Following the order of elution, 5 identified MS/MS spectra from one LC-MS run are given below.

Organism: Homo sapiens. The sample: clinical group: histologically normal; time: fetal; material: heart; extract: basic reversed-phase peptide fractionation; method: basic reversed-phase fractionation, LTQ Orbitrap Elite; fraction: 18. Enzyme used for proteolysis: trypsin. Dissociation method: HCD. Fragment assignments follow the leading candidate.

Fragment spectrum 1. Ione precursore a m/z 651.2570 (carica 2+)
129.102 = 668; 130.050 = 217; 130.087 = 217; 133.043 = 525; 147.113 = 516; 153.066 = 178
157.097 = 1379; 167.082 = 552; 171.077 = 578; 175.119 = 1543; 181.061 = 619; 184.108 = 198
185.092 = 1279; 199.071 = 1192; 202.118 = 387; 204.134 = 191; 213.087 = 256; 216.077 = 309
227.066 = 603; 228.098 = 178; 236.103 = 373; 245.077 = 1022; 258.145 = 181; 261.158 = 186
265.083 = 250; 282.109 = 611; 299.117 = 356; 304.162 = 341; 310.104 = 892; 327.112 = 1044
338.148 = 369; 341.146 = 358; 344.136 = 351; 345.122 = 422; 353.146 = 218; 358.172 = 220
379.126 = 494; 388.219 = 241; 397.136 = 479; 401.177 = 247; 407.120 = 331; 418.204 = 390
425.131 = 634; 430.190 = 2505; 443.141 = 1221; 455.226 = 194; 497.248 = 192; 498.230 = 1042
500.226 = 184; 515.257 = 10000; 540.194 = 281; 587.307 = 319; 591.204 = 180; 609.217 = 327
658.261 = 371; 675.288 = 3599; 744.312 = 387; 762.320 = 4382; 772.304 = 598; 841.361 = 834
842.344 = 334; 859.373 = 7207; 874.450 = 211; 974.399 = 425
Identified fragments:
| m/z | ion |
|---|---|
| 175.119 | y1 +R |
| 304.162 | y2 +E |
| 418.204 | y3 +N |
| 515.257 | y4 +P |
| 675.288 | y5 +C[Carbamidomethyl] |
| 338.148 | y5 2+ |
| 762.320 | y6 +S |
| 859.373 | y7 +P |
| 430.190 | y7 2+ |
| 974.399 | y8 +D |
| 199.071 | b2 +[Gln->pyro-Glu]-QS |
| 443.141 | b4 +ED |
| 540.194 | b5 +P |
| 401.177 | y3-NH3 |
| 497.248 | y4-H2O |
| 498.230 | y4-NH3 |
| 658.261 | y5-NH3 |
| 744.312 | y6-H2O |
| 841.361 | y7-H2O |
| 842.344 | y7-NH3 |
| 181.061 | b2-H2O |
| 310.104 | b3-H2O |
| 425.131 | b4-H2O |
| 609.217 | b6-H2O |
| 171.077 | a2 |
| 157.097 | PS-CO internal |
| 167.082 | PS-H2O internal |
| 185.092 | PS internal |
| 213.087 | DP internal |
| 227.066 | ED-H2O internal |
| 245.077 | ED internal |
| 327.112 | PSC[Carbamidomethyl]-H2O internal |
| 341.146 | PNE internal |
| 345.122 | PSC[Carbamidomethyl] internal |
| 133.043 | Imm-C(cam) |
Call: [Gln->pyro-Glu]-QSEDPSC[Carbamidomethyl]PNER
Probability: 99%
Calculated monoisotopic mass: 1300.4990 Da | Protein: Anoctamin-6 (ANO6, Q4KMQ2) | Residues: 255-265

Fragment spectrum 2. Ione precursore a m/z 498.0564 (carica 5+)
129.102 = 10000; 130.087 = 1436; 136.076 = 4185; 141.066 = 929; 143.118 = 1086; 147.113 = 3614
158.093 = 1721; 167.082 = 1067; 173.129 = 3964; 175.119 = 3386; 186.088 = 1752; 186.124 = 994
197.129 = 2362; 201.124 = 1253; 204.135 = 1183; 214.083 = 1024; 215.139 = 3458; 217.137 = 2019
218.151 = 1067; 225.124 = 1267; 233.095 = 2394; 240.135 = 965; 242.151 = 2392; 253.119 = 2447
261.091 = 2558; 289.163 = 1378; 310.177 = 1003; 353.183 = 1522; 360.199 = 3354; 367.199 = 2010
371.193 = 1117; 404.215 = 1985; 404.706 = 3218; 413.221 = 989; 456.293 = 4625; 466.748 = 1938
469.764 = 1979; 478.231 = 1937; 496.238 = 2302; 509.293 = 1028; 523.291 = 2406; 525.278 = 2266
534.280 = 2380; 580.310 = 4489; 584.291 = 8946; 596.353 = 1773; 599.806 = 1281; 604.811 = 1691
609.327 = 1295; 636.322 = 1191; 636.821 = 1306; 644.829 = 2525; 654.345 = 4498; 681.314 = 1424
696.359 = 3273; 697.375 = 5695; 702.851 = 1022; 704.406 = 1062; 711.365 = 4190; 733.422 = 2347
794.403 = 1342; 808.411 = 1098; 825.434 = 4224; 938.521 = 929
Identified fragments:
| m/z | ion |
|---|---|
| 175.119 | y1 +R |
| 289.163 | y2 +N |
| 360.199 | y3 +A |
| 584.291 | y5 +SH |
| 697.375 | y6 +L |
| 825.434 | y7 +Q |
| 413.221 | y7 2+ |
| 938.521 | y8 +I |
| 469.764 | y8 2+ |
| 534.280 | y9 2+ +E |
| 599.806 | y10 2+ +M |
| 466.748 | b8 2+ |
| 523.291 | b9 2+ +L |
| 580.310 | b10 2+ +N |
| 644.829 | b11 2+ +E |
| 158.093 | y1-NH3 |
| 808.411 | y7-NH3 |
| 404.215 | y7-H2O 2+ |
| 404.706 | y7-NH3 2+ |
| 525.278 | y9-H2O 2+ |
| 636.322 | b11-NH3 2+ |
| 353.183 | EIQ-H2O internal |
| 371.193 | EIQ internal |
| 636.821 | b11-NH3 2+ isotope |
Call: VKKKM[Oxidation]EGDLNEMEIQLSHANR
Probability: 99%
Calculated monoisotopic mass: 2485.2417 Da

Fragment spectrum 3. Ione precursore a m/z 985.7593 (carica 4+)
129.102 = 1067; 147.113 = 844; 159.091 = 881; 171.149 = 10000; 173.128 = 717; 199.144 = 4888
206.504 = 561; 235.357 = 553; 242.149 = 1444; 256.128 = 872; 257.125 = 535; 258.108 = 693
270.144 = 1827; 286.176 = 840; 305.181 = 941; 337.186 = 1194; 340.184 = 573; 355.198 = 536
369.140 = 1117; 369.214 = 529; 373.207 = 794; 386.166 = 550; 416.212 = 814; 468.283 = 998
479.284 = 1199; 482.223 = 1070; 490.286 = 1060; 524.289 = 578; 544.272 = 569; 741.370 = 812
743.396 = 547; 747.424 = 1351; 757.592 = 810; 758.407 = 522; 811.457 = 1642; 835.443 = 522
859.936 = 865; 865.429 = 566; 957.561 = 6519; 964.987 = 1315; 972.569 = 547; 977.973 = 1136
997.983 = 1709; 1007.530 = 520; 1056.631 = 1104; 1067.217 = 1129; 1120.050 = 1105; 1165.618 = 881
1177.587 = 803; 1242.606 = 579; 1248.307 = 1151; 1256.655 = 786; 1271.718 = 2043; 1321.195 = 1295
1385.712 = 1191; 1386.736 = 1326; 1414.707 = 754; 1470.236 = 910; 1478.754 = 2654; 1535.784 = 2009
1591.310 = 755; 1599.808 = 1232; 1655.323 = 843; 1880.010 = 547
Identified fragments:
| m/z | ion |
|---|---|
| 147.113 | y1 +K |
| 490.286 | y4 +ETL |
| 747.424 | y6 +EK |
| 957.561 | y8 +PL |
| 479.284 | y8 2+ |
| 1056.631 | y9 +V |
| 1271.718 | y11 +SQ |
| 1386.736 | y12 +D |
| 1256.655 | y21 2+ |
| 1321.195 | y22 2+ +E |
| 1385.712 | y23 2+ +E |
| 1478.754 | y24 2+ +W |
| 1599.808 | y26 2+ +EI |
| 199.144 | b2 +VV |
| 286.176 | b3 +S |
| 373.207 | b4 +S |
| 129.102 | y1-H2O |
| 1470.236 | y24-NH3 2+ |
| 1591.310 | y26-NH3 2+ |
| 1655.323 | y27-NH3 2+ |
| 355.198 | b4-H2O |
| 468.283 | b5-H2O |
| 171.149 | a2 |
| 242.149 | LQ internal |
| 257.125 | QQ internal |
| 258.108 | QE internal |
| 340.184 | PLE internal |
| 386.166 | QQE internal |
| 416.212 | SSLQ internal |
| 159.091 | Imm-W |
Call: VVSSLQQEIWEEEDLNRKEIQDSQVPLEKETLK
Probability: 90%
Calculated monoisotopic mass: 3939.0113 Da | Protein: Nestin (NES, P48681) | Residues: 515-547

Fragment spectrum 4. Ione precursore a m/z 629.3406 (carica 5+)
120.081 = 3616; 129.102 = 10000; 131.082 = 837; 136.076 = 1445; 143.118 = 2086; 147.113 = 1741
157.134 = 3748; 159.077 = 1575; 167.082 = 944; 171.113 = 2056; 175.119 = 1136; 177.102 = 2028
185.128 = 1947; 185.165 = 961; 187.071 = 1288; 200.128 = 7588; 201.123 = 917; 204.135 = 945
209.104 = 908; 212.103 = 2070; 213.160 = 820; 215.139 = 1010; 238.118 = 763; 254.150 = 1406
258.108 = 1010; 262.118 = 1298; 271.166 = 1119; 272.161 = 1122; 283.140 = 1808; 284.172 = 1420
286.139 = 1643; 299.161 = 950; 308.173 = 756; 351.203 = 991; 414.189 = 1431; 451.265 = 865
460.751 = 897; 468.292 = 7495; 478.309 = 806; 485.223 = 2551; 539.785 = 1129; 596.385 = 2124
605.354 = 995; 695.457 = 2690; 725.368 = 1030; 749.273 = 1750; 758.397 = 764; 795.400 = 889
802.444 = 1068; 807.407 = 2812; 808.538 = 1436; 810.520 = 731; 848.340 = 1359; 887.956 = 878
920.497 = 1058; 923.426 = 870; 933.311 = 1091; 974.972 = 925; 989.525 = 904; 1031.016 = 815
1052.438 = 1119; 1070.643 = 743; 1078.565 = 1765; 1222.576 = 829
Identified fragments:
| m/z | ion |
|---|---|
| 175.119 | y1 +R |
| 468.292 | y4 +PPV |
| 596.385 | y5 +K |
| 695.457 | y6 +V |
| 808.538 | y7 +I |
| 478.309 | y8 2+ +F |
| 1070.643 | y9 +D |
| 887.956 | y15 2+ |
| 185.128 | b2 +IA |
| 451.265 | y4-NH3 |
| 920.497 | b8-H2O |
| 460.751 | b8-H2O 2+ |
| 157.134 | a2 |
| 120.081 | Imm-F |
| 136.076 | Imm-Y |
Call: IAILHENFTTVKPEDAYEDFIVKPPVR via the M+1 peak
Probability: 90%
Calculated monoisotopic mass: 3140.6546 Da | Protein: Cytoplasmic dynein 1 light intermediate chain 2 (DYNC1LI2, O43237) | Residues: 320-346

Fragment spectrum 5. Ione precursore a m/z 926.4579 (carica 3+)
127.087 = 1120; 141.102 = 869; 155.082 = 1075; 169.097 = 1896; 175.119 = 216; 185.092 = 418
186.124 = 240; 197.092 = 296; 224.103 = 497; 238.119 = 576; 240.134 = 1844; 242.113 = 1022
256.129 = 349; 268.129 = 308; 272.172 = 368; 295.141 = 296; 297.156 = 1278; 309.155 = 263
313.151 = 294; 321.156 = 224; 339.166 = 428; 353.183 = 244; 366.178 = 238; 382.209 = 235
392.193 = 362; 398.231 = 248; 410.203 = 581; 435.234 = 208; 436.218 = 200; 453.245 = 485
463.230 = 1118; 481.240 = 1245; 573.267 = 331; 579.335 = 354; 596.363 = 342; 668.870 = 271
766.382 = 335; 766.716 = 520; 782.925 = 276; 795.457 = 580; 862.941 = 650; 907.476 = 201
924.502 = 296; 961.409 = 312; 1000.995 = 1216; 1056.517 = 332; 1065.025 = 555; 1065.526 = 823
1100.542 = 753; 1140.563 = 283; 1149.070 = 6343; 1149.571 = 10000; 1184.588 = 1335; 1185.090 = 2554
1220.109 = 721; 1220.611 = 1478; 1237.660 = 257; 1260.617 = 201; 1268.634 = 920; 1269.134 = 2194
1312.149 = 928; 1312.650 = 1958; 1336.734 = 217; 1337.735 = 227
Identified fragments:
| m/z | ion |
|---|---|
| 175.119 | y1 +R |
| 272.172 | y2 +P |
| 596.363 | y5 +PAR |
| 795.457 | y8 +GAA |
| 398.231 | y8 2+ |
| 924.502 | y9 +E |
| 1237.660 | y12 +ALE |
| 1336.734 | y13 +V |
| 668.870 | y13 2+ |
| 782.925 | y15 2+ +VE |
| 862.941 | y16 2+ +C[Carbamidomethyl] |
| 1000.995 | y18 2+ +FE |
| 1065.025 | y19 2+ +Q |
| 1100.542 | y20 2+ +A |
| 1149.070 | y21 2+ +P |
| 1184.588 | y22 2+ +A |
| 1220.109 | y23 2+ +A |
| 1268.634 | y24 2+ +P |
| 1312.149 | y25 2+ +S |
| 155.082 | b2 +GP |
| 242.113 | b3 +S |
| 339.166 | b4 +P |
| 410.203 | b5 +A |
| 481.240 | b6 +A |
| 579.335 | y5-NH3 |
| 907.476 | y9-NH3 |
| 1056.517 | y19-NH3 2+ |
| 1140.563 | y21-NH3 2+ |
| 224.103 | b3-H2O |
| 321.156 | b4-H2O |
| 392.193 | b5-H2O |
| 463.230 | b6-H2O |
| 127.087 | a2 |
| 382.209 | a5 |
| 453.245 | a6 |
| 141.102 | PA-CO internal |
| 169.097 | PA internal |
| 185.092 | PS internal |
| 238.119 | SPA-H2O internal |
| 240.134 | PAA internal |
| 256.129 | SPA internal |
| 297.156 | PAQ internal |
| 353.183 | PSPA internal |
| 573.267 | PAQFE internal |
| 1065.526 | y19 2+ isotope |
| 1149.571 | y21 2+ isotope |
| 1185.090 | y22 2+ isotope |
| 1220.611 | y23 2+ isotope |
| 1269.134 | y24 2+ isotope |
| 1312.650 | y25 2+ isotope |
| 1337.735 | y13 isotope |
Call: GPSPAAPAQFEC[Carbamidomethyl]VEVALEEGAAPARPR
Probability: 99%
Calculated monoisotopic mass: 2776.3603 Da | Protein: Proline-rich basic protein 1 (PROB1, E7EW31) | Residues: 177-203